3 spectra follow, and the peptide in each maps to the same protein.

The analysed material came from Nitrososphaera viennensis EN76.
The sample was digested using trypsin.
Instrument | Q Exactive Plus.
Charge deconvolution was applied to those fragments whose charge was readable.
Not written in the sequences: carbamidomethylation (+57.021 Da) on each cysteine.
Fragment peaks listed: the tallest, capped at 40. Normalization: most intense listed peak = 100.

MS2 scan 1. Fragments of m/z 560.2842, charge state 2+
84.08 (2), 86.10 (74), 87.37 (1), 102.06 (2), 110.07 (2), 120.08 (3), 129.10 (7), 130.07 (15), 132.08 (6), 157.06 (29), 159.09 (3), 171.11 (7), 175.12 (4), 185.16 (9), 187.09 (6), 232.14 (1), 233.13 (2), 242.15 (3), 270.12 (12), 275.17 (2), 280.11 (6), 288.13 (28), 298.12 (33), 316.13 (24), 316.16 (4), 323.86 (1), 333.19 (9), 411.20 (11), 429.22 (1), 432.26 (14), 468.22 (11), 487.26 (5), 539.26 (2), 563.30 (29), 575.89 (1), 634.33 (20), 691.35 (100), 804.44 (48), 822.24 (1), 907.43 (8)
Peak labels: {"175.12": "y1 +R", "232.14": "y2 +G", "333.19": "y3 +T", "432.26": "y4 +V", "563.30": "y5 +M", "634.33": "y6 +A", "691.35": "y7 +G", "804.44": "y8 +L", "316.13": "b2 +EW", "316.16": "y3-NH3", "298.12": "b2-H2O", "411.20": "b3-H2O", "468.22": "b4-H2O", "539.26": "b5-H2O", "102.06": "a1", "288.13": "a2", "171.11": "internal LG", "242.15": "internal LGA", "86.10": "immonium L/I", "159.09": "immonium W"}
Proposed peptides:
#1 EWLGAMVTGR (confidence 0.99)

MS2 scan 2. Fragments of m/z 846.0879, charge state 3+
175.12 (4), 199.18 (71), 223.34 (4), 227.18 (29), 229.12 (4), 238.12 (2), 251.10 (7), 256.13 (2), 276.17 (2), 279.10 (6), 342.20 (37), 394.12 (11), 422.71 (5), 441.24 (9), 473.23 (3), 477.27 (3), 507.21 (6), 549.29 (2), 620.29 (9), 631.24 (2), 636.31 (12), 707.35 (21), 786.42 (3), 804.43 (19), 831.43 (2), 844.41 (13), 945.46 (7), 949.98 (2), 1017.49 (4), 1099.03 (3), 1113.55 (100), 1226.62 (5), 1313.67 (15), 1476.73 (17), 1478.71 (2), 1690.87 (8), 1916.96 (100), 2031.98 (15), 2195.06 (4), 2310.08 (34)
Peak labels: {"175.12": "y1 +R", "276.17": "y2 +T", "636.31": "y5 +SCL", "707.35": "y6 +A", "844.41": "y7 +H", "422.71": "y7++", "945.46": "y8 +T", "473.23": "y8++", "1113.55": "y10 +PA", "1226.62": "y11 +L", "1313.67": "y12 +S", "1476.73": "y13 +Y", "831.43": "y15++ +GK", "1916.96": "y18 +PSA", "2031.98": "y19 +D", "2195.06": "y20 +Y", "2310.08": "y21 +D", "227.18": "b2 +II", "342.20": "b3 +D", "620.29": "b5 +YD", "949.98": "y18-H2O++", "199.18": "a2", "229.12": "internal ID", "238.12": "internal PSA-H2O", "251.10": "internal YS", "256.13": "internal PSA", "279.10": "internal DY", "394.12": "internal DYD", "441.24": "internal PSAGK", "507.21": "internal IDYD"}
Proposed peptides:
#1 IIDYDPSAGKYSLPATHASCLTR (confidence 0.99)

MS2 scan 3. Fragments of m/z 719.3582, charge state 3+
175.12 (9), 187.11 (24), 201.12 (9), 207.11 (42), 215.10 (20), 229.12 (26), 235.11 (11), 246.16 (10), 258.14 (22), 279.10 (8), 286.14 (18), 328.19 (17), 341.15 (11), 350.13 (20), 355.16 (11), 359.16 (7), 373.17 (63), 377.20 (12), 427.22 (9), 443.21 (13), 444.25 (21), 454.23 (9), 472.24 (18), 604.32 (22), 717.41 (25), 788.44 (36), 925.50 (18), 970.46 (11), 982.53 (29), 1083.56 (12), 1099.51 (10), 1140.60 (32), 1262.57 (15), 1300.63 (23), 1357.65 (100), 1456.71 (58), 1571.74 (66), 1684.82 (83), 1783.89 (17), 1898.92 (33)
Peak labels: {"175.12": "y1 +R", "246.16": "y2 +A", "377.20": "y3 +M", "604.32": "y5 +NL", "717.41": "y6 +I", "788.44": "y7 +A", "925.50": "y8 +H", "982.53": "y9 +G", "1140.60": "y11 +GT", "1300.63": "y12 +C", "1357.65": "y13 +G", "1456.71": "y14 +V", "1571.74": "y15 +D", "1684.82": "y16 +L", "1783.89": "y17 +V", "1898.92": "y18 +D", "258.14": "b3 +SGI", "373.17": "b4 +D", "472.24": "b5 +V", "355.16": "b4-H2O", "454.23": "b5-H2O", "444.25": "a5", "187.11": "internal DV-CO", "201.12": "internal ID-CO", "215.10": "internal DV", "229.12": "internal ID", "286.14": "internal GID", "328.19": "internal IDV", "443.21": "internal DVLD"}
Proposed peptides:
#1 SGIDVLDVGCGTGHAINLMAR (confidence 0.99)

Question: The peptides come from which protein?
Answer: Methyltransferase type 11 (NVIE_003180, A0A060HFZ6).

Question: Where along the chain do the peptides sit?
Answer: EWLGAMVTGR (62-71), IIDYDPSAGKYSLPATHASCLTR (72-94), SGIDVLDVGCGTGHAINLMAR (168-188).

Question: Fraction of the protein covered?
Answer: Coverage by residue: 54 of 355 (15%).